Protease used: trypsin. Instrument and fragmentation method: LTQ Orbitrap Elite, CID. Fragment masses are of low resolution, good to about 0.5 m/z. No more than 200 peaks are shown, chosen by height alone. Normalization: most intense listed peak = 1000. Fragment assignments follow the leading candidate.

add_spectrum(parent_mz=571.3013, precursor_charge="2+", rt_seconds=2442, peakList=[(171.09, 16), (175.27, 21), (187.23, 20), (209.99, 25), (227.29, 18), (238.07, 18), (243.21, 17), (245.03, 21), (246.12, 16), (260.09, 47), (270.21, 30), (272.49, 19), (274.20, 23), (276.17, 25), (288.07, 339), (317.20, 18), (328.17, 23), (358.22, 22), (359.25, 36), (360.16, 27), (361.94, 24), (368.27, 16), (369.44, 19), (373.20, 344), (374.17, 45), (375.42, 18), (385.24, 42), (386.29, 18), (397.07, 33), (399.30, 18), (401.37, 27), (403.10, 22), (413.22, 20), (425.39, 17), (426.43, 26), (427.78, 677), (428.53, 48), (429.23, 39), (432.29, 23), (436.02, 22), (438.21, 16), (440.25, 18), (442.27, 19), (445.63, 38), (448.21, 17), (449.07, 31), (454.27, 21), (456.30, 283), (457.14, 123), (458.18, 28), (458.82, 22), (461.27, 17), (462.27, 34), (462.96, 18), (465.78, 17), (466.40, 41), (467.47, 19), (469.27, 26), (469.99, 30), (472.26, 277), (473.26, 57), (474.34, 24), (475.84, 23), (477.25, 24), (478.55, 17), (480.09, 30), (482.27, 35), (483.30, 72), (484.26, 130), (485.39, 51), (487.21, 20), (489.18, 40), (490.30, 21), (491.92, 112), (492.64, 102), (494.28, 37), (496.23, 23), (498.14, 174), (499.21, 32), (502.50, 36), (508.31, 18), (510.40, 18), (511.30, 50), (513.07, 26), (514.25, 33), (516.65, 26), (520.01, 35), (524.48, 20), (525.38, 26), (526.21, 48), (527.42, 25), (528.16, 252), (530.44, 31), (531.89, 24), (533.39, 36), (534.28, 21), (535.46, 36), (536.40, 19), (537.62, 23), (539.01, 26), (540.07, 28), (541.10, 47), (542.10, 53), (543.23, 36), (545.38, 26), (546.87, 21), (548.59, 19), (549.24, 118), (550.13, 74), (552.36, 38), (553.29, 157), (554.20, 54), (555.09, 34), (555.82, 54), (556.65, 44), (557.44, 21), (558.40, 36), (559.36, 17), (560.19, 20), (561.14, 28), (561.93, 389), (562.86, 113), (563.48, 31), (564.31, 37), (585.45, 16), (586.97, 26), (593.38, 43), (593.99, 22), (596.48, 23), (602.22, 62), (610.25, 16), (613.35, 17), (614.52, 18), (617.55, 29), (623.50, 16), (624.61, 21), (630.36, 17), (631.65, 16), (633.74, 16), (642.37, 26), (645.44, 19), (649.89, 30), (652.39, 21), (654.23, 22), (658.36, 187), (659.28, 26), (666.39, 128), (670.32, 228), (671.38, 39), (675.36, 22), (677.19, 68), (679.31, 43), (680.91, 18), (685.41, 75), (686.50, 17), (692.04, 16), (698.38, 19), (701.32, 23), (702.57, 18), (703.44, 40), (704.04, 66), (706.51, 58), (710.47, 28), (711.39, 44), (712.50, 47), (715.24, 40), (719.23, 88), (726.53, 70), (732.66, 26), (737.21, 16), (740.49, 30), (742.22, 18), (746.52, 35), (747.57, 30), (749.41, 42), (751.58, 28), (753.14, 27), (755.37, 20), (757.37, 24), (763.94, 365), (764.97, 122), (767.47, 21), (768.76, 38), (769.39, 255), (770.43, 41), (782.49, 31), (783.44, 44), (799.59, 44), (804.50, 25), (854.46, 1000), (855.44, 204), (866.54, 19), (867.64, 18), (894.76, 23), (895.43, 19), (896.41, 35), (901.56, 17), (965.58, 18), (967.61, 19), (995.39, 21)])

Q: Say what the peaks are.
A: 276.17: y2 +EK, 373.20: y3 +P, 472.26: y4 +V, 658.36: y5 +W, 757.37: y6 +V, 854.46: y7 +P, 427.78: y7^2, 288.07: b3 +TGE, 385.24: b4 +P, 484.26: b5 +V, 670.32: b6 +W, 769.39: b7 +V, 995.39: b9 +PE, 260.09: a3, 561.93: precursor-18^2, 374.17: y3+i, 473.26: y4+i, 485.39: b5+i, 659.28: y5+i, 671.38: b6+i, 770.43: b7+i, 855.44: y7+i

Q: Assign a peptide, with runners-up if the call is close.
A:
1. TGEPVWVPEK | high

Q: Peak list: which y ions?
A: y2, y3, y4, y5, y6 and y7.

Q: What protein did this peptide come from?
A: Integration host factor subunit beta (BAE27_06580, A0A1E7YT16), residues 66 to 75 (shared; other genes: 1).

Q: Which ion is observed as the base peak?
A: The identity of the m/z 854.46 peak is y7: the last 7 residues (PVWVPEK), charge 1+.

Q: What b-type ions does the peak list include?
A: b3, b4, b5, b6, b7 and b9.